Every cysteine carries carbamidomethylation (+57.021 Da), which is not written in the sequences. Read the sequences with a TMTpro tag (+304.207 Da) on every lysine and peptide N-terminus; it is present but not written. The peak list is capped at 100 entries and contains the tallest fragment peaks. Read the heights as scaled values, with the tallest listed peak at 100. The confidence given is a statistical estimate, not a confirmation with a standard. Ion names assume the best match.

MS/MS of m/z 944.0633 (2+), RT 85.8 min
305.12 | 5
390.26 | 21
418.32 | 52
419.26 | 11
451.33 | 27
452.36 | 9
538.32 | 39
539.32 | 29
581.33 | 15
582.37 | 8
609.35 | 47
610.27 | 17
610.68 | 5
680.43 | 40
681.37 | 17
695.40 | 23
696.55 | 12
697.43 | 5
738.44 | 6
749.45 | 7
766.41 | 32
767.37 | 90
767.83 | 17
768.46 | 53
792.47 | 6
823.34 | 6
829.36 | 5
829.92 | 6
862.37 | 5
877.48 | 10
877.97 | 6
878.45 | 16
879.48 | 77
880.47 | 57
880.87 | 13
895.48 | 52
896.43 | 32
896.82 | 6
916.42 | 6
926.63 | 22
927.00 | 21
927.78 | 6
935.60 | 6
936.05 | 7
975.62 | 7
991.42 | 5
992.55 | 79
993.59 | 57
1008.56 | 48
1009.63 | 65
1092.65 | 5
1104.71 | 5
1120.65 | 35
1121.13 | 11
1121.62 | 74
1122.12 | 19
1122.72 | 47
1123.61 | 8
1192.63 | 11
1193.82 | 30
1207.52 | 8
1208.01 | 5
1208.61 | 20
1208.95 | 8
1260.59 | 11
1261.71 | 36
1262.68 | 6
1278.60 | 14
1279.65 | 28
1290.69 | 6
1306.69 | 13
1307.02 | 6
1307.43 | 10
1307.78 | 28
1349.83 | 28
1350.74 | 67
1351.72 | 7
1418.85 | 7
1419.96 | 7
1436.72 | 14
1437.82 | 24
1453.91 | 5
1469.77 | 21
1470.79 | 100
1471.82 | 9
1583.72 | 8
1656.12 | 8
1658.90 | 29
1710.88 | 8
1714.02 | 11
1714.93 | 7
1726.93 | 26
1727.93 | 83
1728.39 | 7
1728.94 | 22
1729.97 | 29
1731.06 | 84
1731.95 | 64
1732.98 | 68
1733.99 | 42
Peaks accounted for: 451.33 is y1 +K, 538.32 is y2 +S, 609.35 is y3 +A, 680.43 is y4 +A, 767.37 is y5 +S, 895.48 is y6 +Q, 1008.56 is y7 +L, 1121.62 is y8 +L, 1192.63 is y9 +A, 1306.69 is y10 +N, 1469.77 is y11 +Y, 418.32 is b1 +I, 581.33 is b2 +Y, 695.40 is b3 +N, 766.41 is b4 +A, 879.48 is b5 +L, 992.55 is b6 +L, 1120.65 is b7 +Q, 1207.52 is b8 +S, 1278.60 is b9 +A, 1349.83 is b10 +A, 1436.72 is b11 +S, 877.48 is y6-H2O, 878.45 is y6-NH3, 1104.71 is y8-NH3, 862.37 is b5-NH3, 975.62 is b6-NH3, 1260.59 is b9-H2O, 1261.71 is b9-NH3, 1418.85 is b11-H2O, 390.26 is a1, 738.44 is a4, 1092.65 is a7, 419.26 is b1 iso1, 452.36 is y1 iso1, 610.27 is y3 iso1, 681.37 is y4 iso1, 696.55 is b3 iso1, 896.43 is y6 iso1, 993.59 is b6 iso1, 1262.68 is b9-NH3 iso1, 1419.96 is b11-H2O iso1
Leading candidate: IYNALLQSAASK
Match probability: 99%
Modifications: only the fixed ones | Calculated mass: 1886.1122 Da | Precursor error: -0.1 ppm | Matched intensity: 46% | Bonds covered: 11 of 11 | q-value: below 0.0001 | Protein match: ATP synthase gamma chain (atpG, A0A291QG19) | Protein positions: 237-248 | Residues the ladder does not order: none

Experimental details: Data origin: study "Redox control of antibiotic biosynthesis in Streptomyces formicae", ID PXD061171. The sample under study is from Streptomyces formicae. Sample details: material: whole-cell biomass; medium: SFM agar; time: 5 days growth. The proteins were cleaved with trypsin. The peptide ions were fragmented by CID; the mass spectrometer was Orbitrap Eclipse. Fragment masses are of low resolution, good to about 0.5 m/z.